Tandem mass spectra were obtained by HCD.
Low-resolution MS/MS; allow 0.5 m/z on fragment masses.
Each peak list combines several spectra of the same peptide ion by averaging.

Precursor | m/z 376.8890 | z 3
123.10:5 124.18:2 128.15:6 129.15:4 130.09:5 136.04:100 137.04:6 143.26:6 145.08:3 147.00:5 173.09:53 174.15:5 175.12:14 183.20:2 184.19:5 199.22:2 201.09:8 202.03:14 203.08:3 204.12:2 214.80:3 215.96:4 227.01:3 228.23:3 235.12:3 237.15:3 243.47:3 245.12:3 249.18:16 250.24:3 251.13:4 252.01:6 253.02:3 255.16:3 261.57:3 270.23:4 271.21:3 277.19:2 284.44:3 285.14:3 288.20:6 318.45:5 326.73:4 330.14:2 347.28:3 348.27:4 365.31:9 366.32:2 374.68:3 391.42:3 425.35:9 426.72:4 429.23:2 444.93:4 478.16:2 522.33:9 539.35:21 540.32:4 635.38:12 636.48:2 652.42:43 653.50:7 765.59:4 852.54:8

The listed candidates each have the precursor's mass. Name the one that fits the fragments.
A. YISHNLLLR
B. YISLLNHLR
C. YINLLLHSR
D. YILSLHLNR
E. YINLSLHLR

Final answer: B, YISLLNHLR. In terms of matched b and y ions, the counts are 10 for A, 13 for B, 6 for C, 11 for D and 9 for E.

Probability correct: 99%
Interpreted peaks:
m/z 136.04: imm. Y
m/z 175.12: y1
m/z 249.18: a2
m/z 277.19: b2
m/z 288.20: y2
m/z 326.73: y5(2+)
m/z 425.35: y3
m/z 522.33: y4-NH3
m/z 539.35: y4
m/z 540.32: y4 M+1
m/z 635.38: y5-NH3
m/z 636.48: y5-NH3 M+1
m/z 652.42: y5
m/z 653.50: y5 M+1
m/z 765.59: y6
m/z 852.54: y7